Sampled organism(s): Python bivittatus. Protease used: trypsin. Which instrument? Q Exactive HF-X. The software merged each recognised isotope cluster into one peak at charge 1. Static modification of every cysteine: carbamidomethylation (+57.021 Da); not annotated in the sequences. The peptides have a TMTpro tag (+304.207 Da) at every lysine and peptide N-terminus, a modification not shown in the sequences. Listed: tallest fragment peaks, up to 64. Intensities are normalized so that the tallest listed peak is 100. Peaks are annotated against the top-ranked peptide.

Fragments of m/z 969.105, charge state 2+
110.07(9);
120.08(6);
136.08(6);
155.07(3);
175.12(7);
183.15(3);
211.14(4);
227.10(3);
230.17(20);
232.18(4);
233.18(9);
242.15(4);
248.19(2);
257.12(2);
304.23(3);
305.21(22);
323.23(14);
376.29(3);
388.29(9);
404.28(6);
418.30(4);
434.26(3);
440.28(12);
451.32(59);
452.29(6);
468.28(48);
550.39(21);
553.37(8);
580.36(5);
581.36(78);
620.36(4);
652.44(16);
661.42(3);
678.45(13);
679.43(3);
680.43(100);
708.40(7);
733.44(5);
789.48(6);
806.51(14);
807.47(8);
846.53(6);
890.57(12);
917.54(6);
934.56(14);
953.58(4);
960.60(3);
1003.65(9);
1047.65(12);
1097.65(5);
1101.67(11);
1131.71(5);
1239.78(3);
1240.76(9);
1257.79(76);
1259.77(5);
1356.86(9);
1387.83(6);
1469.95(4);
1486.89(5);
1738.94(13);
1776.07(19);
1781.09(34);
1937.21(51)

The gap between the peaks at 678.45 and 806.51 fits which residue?
gap=128.06; residue=glutamine (Q); residue mass=128.06

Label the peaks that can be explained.
ion	m/z
Y immonium	136.08
internal-PL-CO	183.15
internal-PL	211.14
internal-LQ	242.15
internal-QQ	257.12
whole tag	305.21
a1	440.28
y1	451.32
internal-PLLQ	452.29
b1	468.28
y2	550.39
a2	553.37
b2	581.36
a3	652.44
y3-NH3	661.42
y3	678.45
b3	680.43
internal-PLLQQQ	708.40
y4-NH3	789.48
y4	806.51
b5	890.57
y5-NH3	917.54
y5	934.56
p-NH3 2+	960.60
b6	1003.65
y6	1047.65
b7	1131.71
y8-NH3	1240.76
y8	1257.79
b8	1259.77
y9	1356.86
b9	1387.83
y10	1469.95
b10	1486.89
p	1937.21

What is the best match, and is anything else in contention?
YLVPLLQQQVK [0.99]